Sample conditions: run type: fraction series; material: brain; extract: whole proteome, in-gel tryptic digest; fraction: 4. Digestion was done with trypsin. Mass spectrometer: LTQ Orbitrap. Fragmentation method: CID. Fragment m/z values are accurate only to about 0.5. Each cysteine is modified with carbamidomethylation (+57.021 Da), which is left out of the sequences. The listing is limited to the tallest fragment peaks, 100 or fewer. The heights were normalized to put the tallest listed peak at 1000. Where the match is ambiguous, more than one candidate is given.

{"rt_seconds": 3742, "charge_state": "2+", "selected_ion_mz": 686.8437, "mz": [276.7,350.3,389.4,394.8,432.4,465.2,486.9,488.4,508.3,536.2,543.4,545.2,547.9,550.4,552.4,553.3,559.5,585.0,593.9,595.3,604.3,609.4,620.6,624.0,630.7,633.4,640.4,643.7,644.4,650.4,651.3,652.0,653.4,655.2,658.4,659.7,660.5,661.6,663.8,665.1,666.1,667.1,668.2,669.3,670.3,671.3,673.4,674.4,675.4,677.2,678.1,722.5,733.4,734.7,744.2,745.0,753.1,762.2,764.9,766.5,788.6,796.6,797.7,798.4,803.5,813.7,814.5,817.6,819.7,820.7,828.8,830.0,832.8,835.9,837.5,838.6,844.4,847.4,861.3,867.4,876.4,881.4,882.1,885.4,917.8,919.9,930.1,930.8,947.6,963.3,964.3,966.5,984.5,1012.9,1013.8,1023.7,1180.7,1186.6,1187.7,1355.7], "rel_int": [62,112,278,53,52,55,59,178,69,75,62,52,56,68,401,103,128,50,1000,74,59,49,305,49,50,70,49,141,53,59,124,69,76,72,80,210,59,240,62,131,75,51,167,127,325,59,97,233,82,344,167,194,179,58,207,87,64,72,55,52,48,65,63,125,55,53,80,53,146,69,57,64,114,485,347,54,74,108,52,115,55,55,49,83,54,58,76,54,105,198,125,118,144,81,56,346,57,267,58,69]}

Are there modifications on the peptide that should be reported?
No modifications to list.

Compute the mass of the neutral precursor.
Take the m/z, subtract 1.00728, multiply what remains by 2, and you get 1371.673 Da.

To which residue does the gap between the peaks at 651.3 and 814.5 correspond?
The residue mass of tyrosine (Y) is 163.1, which matches the gap of 163.2.

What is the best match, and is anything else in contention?
#1 SVYWDYAVTIR | 0.90

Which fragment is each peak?
593.9  y9²⁺
837.5  y7
1023.7  y8
389.4  y3
1186.6  y9
722.5  y6
488.4  y4
984.5  b8
643.7  y10²⁺
559.5  y5
651.3  b5
966.5  b8-H2O
867.4  b7-H2O
350.3  b3
885.4  b7
814.5  b6
633.4  b5-H2O
508.3  a4
1187.7  y9 iso1
1180.7  b10-H2O
838.6  y7 iso1

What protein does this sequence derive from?
Small G protein signaling modulator 1 (Sgsm1, Q8BPQ7), residues 309 to 319.